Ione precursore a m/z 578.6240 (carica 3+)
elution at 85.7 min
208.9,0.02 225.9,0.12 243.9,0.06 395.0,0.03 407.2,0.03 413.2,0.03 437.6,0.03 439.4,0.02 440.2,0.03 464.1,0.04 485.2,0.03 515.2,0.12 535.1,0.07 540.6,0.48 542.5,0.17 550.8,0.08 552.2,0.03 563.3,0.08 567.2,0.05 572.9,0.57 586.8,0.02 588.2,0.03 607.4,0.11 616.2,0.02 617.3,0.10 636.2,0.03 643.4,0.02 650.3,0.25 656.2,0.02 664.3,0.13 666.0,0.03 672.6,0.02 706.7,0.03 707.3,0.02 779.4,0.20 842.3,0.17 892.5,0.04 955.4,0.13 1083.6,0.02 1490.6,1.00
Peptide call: DKYNIAHIESGAIFR, probability 99%
PTMs: none; Molecular formula: C78H120N22O23; Calculated monoisotopic mass: 1732.8897 Da; Intensity explained: 83%; Bonds covered: 11 of 14; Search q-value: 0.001; Protein match: Adenylate kinase (adk, K0NFQ6); Residues: 22-36; Observed mass: 1732.850 Da; Residues the ladder does not order: G11-I13, F14-R15
Fragment annotation: b3 = 407.2, y9++ = 515.2, y14+++ = 540.6, b9++ or y10-NH3++ = 542.5, y10++ = 550.8, y5 = 563.3, p-H2O+++ = 572.9, y11++ = 607.4, b5-H2O = 616.2, b5-NH3 = 617.3, y6 = 650.3, y12++ = 664.3, b13++ = 706.7, y7 = 779.4, b7 = 842.3, y8 = 892.5, b8 = 955.4, y10-NH3 = 1083.6, y13 = 1490.6

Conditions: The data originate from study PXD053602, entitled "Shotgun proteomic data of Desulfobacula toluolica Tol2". This one is from Desulfobacula toluolica Tol2. Sample conditions: strain: Tol2; material: cells. The peptides result from digestion with trypsin. Spectra from Bruker Daltonics amaZon series. The fragment scans are low resolution (about ±0.5 m/z).